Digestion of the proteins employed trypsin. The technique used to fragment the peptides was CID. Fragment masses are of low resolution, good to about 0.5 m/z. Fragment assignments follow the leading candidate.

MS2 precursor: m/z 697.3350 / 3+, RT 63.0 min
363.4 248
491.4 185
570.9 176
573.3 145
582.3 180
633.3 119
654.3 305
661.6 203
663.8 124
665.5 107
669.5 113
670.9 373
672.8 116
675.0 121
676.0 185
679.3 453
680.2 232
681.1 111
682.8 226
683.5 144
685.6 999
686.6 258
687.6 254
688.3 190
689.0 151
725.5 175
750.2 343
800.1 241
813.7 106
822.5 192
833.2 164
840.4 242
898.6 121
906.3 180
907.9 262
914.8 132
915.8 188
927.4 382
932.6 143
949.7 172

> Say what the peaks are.
363.4 y3 or y6 2+
491.4 y4
570.9 y10 2+
582.3 b11 2+
654.3 y5
670.9 y12 2+
679.3 b6
680.2 b6 isotope
725.5 y6
750.2 b7
822.5 y15 2+ or y7-H2O
840.4 y7
907.9 b17 2+
915.8 y17 2+
927.4 y8

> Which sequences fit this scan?
IFDATMATVNVSDAYQSTR, confident, 99%

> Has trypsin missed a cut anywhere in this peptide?
It has none.